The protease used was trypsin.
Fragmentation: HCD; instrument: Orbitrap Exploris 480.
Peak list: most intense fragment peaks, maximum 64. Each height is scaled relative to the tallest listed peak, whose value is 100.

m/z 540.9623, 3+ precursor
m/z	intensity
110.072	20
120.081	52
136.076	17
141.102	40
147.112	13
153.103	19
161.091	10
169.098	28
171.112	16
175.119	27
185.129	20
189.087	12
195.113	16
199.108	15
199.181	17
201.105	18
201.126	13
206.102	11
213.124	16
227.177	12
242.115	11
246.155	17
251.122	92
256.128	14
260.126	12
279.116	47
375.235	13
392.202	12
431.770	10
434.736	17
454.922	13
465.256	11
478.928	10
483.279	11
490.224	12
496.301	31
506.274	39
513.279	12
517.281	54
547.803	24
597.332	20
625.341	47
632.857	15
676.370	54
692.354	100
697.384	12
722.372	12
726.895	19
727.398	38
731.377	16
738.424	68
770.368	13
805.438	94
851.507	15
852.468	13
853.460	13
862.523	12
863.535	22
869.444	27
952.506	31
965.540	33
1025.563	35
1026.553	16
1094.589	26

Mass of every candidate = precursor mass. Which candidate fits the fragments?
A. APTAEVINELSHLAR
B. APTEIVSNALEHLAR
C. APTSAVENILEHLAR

Answer C: APTSAVENILEHLAR. Matches (b and y ions) = 6 for A, 8 for B and 16 for C.

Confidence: 99%
Peak identities:
* 110.072 = imm(H)
* 141.102 = a2+
* 169.098 = b2+
* 175.119 = y1+
* 242.115 = int. TSA-H2O
* 246.155 = y2+
* 260.126 = int. TSA
* 483.279 = y8++
* 496.301 = y4+
* 517.281 = y14+++
* 547.803 = y9++
* 597.332 = y10++
* 625.341 = y5+
* 632.857 = y11++
* 676.370 = y12++
* 726.895 = y13++
* 738.424 = y6+
* 770.368 = b8+
* 851.507 = y7+
* 965.540 = y8+
* 1094.589 = y9+